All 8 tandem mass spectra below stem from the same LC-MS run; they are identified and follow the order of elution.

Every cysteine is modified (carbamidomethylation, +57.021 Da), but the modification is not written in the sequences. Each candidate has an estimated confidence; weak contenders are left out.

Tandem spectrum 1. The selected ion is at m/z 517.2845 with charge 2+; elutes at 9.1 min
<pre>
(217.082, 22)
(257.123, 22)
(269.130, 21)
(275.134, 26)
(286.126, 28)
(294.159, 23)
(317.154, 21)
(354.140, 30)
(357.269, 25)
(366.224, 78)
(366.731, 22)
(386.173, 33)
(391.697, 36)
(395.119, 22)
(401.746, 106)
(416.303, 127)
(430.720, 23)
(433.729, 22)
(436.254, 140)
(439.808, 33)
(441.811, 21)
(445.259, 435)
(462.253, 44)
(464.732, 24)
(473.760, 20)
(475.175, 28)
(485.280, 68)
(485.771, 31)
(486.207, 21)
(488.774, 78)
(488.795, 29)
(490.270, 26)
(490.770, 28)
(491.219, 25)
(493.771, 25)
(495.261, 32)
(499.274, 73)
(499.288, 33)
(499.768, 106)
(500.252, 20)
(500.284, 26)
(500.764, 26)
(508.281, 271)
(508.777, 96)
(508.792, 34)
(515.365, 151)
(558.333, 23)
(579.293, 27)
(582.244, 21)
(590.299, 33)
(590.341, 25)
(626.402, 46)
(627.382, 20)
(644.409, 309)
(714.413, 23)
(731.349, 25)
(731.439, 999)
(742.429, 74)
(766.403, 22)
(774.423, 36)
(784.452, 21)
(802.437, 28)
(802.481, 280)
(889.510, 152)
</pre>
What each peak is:
- 515.37: y4
- 644.41: y5
- 731.44: y6
- 366.22: y6²⁺
- 802.48: y7
- 401.75: y7²⁺
- 889.51: y8
- 445.26: y8²⁺
- 488.77: y9²⁺
- 626.40: y5-H2O
- 627.38: y5-NH3
- 714.41: y6-NH3
- 436.25: y8-H2O²⁺
- 508.28: precursor-H2O²⁺
- 508.78: precursor-NH3²⁺
- 217.08: SE internal
Best candidate: GSSASEVLKR (near certain, 99%)
Modifications: none
Intensity explained: 67%
Organism: Bos taurus

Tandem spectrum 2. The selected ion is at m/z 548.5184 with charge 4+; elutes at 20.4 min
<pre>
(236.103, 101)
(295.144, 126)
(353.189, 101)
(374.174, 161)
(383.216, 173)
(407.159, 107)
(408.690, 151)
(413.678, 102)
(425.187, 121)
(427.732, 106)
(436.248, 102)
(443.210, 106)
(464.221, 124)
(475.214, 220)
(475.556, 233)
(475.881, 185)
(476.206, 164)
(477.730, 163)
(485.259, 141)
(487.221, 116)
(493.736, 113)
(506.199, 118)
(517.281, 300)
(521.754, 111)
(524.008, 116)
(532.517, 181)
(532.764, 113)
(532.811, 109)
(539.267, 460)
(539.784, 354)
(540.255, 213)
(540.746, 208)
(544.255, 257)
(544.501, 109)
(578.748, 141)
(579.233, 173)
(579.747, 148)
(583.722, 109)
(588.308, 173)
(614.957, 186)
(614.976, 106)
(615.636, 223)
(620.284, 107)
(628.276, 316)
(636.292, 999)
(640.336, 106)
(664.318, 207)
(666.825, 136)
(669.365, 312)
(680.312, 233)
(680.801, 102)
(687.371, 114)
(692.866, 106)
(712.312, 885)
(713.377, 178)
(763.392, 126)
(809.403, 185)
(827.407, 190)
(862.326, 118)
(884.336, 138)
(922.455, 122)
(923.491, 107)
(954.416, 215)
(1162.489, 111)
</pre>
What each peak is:
- 383.22: y3
- 374.17: y6²⁺
- 578.75: y9²⁺
- 628.28: y10²⁺
- 712.31: y12²⁺
- 475.21: y12³⁺
- 636.29: y17³⁺
- 640.34: b7
- 532.52: precursor-CH4SO⁴⁺
- 544.26: precursor-NH3⁴⁺
- 532.76: precursor-CH4SO⁴⁺ isotope
- 544.50: precursor-NH3⁴⁺ isotope
Best candidate: VGKPGSNKPAVFM(ox)DCGFHAR (very likely, 90%)
Modifications: oxidation on M13
Intensity explained: 31%
Organism: Bos taurus

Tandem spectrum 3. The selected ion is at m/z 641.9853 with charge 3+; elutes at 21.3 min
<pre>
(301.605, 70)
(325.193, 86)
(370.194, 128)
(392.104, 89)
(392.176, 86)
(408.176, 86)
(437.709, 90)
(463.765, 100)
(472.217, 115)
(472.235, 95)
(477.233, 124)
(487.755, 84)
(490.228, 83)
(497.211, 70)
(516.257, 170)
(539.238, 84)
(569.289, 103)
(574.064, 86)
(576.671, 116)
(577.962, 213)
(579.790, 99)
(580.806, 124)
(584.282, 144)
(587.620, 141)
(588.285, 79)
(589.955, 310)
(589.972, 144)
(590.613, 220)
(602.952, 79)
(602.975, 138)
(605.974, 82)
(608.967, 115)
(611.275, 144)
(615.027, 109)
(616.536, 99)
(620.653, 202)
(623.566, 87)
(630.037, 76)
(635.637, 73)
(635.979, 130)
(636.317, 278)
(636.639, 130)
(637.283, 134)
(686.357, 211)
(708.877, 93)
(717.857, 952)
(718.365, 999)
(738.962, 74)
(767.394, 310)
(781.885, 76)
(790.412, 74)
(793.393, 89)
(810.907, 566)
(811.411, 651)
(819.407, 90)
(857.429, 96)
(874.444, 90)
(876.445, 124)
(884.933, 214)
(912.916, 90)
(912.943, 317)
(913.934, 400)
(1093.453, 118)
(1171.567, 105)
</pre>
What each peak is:
- 437.71: y7²⁺
- 579.79: y10²⁺
- 636.32: y11²⁺
- 717.86: y12²⁺
- 767.39: y13²⁺
- 810.91: y14²⁺
- 589.96: y15³⁺
- 912.94: y16²⁺
- 490.23: b5
- 472.22: b5-H2O
- 620.65: precursor-CH4SO³⁺
- 635.98: precursor-H2O³⁺
- 718.37: y12²⁺ isotope
- 811.41: y14²⁺ isotope
Best candidate: VGM(ox)SVYIQGVASEHM(ox)KR (very likely, 90%)
Modifications: oxidation on M3 and oxidation on M15
Intensity explained: 47%
Organism: Bos taurus

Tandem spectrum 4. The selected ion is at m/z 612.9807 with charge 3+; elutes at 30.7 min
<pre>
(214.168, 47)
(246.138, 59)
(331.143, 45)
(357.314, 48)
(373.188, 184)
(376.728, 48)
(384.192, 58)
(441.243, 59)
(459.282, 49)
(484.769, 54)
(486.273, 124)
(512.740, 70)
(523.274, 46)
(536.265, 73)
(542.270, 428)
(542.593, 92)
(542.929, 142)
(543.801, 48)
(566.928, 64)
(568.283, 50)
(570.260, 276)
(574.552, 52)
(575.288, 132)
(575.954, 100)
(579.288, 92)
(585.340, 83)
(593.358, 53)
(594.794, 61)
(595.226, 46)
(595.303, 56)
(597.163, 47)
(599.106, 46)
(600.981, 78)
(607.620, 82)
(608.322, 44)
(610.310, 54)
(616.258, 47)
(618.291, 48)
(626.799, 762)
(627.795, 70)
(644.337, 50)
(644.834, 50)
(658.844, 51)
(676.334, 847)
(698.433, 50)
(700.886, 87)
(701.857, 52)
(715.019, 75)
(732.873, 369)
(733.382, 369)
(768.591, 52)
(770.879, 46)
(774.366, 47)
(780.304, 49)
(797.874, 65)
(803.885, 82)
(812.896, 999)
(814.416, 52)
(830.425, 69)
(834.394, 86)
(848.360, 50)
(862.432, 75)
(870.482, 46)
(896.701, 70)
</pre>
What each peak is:
- 512.74: y10²⁺
- 570.26: y11²⁺
- 626.80: y12²⁺
- 676.33: y13²⁺
- 732.87: y14²⁺
- 812.90: y15²⁺
- 862.43: y16²⁺
- 575.29: y16³⁺
- 373.19: b3
- 486.27: b4
- 585.34: b5
- 698.43: b6
- 618.29: y12-NH3²⁺
- 644.34: y13-CH4SO²⁺
- 803.89: y15-H2O²⁺
- 830.43: y16-CH4SO²⁺
- 644.83: y13-CH4SO²⁺ isotope
Best candidate: IVCLVLDKSGSM(ox)AASNR (very likely, 90%)
Modifications: oxidation on M12
Intensity explained: 55%
Organism: Bos taurus

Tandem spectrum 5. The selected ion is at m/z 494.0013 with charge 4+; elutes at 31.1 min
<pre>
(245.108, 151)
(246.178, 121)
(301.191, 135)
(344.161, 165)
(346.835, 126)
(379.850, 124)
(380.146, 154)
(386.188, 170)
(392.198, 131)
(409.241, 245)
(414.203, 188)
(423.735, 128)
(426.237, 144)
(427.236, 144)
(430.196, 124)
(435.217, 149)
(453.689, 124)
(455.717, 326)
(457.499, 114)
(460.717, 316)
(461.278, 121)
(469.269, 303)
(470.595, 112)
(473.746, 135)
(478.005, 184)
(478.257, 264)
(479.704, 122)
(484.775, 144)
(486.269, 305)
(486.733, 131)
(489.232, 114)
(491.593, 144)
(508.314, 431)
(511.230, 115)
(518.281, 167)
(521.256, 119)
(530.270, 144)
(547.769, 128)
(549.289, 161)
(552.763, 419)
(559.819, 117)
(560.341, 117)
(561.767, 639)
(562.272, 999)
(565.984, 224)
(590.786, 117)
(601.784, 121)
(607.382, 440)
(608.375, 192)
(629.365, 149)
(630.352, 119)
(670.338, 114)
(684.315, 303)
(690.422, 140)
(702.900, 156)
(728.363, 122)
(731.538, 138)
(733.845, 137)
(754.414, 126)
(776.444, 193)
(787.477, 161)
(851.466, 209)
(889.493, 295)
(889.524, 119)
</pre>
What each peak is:
- 246.18: y2
- 409.24: y3
- 508.31: y4
- 607.38: y5
- 754.41: y6
- 851.47: y7
- 426.24: y7²⁺
- 518.28: y9²⁺
- 561.77: b10²⁺
- 489.23: b13³⁺
- 460.72: b8-H2O²⁺
- 552.76: b10-H2O²⁺
- 601.78: b11-NH3²⁺
- 478.01: precursor-CH4SO⁴⁺
- 344.16: PM(ox)V internal
- 461.28: VVYV internal
- 478.26: precursor-CH4SO⁴⁺ isotope
Best candidate: M(ox)NKDTGKFPSPM(ox)VVYVK (very likely, 90%)
Modifications: oxidation on M1 and oxidation on M12
Intensity explained: 34%
Organism: Bos taurus

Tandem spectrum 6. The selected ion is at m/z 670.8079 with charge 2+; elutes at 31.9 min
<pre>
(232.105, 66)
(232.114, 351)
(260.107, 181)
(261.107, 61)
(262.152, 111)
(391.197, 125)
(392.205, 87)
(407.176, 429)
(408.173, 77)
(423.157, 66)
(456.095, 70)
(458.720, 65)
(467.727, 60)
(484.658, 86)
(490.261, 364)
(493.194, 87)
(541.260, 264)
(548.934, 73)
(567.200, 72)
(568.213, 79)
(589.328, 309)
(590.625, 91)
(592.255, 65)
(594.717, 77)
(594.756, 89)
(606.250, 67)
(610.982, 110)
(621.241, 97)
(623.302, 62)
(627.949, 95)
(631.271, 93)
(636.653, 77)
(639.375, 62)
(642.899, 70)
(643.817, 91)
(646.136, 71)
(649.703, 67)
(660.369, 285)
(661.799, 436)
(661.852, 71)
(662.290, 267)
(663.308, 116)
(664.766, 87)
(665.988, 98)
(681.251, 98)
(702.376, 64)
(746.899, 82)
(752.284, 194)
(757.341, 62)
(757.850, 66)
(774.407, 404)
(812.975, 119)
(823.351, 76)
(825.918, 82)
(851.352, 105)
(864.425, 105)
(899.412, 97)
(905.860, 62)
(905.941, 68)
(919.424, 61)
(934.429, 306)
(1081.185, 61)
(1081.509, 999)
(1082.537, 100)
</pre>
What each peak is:
- 262.15: y2
- 391.20: y3
- 490.26: y4
- 589.33: y5
- 660.37: y6
- 774.41: y7
- 934.43: y8
- 467.73: y8²⁺
- 1081.51: y9
- 541.26: y9²⁺
- 260.11: b2
- 407.18: b3
- 567.20: b4
- 681.25: b5
- 752.28: b6
- 851.35: b7
- 458.72: y8-H2O²⁺
- 232.11: a2
- 661.80: precursor-H2O²⁺
- 662.29: precursor-NH3²⁺
Best candidate: CVFCNAVVESR (near certain, 99%)
Modifications: only the fixed ones
Intensity explained: 61%
Organism: Bos taurus

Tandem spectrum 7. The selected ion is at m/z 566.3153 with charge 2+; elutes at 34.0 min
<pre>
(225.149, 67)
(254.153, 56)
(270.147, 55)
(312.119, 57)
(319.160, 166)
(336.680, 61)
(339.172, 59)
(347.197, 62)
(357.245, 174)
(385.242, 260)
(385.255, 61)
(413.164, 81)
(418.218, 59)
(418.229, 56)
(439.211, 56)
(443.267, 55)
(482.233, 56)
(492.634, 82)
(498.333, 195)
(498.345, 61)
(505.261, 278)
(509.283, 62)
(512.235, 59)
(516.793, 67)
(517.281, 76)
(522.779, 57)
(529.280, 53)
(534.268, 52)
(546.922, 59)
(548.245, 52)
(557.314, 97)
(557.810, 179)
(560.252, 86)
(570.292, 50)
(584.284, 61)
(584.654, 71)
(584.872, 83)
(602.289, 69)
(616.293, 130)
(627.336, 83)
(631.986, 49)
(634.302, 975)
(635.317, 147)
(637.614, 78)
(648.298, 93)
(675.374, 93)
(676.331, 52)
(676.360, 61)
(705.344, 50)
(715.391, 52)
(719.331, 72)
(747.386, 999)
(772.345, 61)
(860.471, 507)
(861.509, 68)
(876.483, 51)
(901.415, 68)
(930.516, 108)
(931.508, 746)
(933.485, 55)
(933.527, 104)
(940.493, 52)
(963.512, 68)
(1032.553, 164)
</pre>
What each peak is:
- 319.16: y3
- 418.23: y4
- 505.26: y5
- 634.30: y6
- 747.39: y7
- 860.47: y8
- 931.51: y9
- 1032.55: y10
- 385.24: b4
- 498.33: b5
- 616.29: y6-H2O
- 254.15: b3-H2O
- 557.31: precursor-H2O²⁺
Best candidate: VTALIESVDGK (near certain, 99%)
Modifications: none
Intensity explained: 56%
Organism: Bos taurus

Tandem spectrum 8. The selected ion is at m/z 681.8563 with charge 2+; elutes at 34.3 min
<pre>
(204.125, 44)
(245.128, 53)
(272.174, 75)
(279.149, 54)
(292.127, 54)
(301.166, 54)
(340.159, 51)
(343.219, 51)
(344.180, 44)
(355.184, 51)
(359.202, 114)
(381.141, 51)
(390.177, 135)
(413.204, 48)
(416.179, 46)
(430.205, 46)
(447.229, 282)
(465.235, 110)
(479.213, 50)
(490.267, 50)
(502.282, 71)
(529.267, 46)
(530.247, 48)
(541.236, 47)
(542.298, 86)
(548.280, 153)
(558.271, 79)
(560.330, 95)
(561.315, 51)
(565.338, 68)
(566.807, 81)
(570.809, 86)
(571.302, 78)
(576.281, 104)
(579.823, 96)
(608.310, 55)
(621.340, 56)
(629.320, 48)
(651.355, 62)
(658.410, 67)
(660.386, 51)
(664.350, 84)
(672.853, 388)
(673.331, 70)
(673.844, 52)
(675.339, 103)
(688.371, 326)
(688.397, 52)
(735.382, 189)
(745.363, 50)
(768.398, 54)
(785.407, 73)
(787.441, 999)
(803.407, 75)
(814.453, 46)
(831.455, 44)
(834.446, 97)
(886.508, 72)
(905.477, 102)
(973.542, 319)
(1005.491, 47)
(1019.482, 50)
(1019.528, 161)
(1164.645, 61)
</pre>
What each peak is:
- 447.23: y4
- 688.37: y6
- 787.44: y7
- 886.51: y8
- 973.54: y9
- 579.82: y11²⁺
- 390.18: b4
- 576.28: b6
- 675.34: b7
- 803.41: b8
- 245.13: y2-NH3
- 301.17: y3-H2O
- 430.21: y4-NH3
- 542.30: y5-H2O
- 570.81: y11-H2O²⁺
- 571.30: y11-NH3²⁺
- 558.27: b6-H2O
- 785.41: b8-H2O
- 548.28: a6
- 672.85: precursor-H2O²⁺
Best candidate: GFGQSVVQIQGSR (near certain, 99%)
Modifications: none
Intensity explained: 55%
Organism: Bos taurus

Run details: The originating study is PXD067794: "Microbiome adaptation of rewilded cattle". Biological source: Bos taurus. Recorded for this sample: material: feces; setting: rewilded free-ranging herd, forest and coastal foraging; extract: microbial cell protein, in-gel tryptic digest. Proteolysis was carried out with trypsin. The peptides were measured on timsTOF Pro.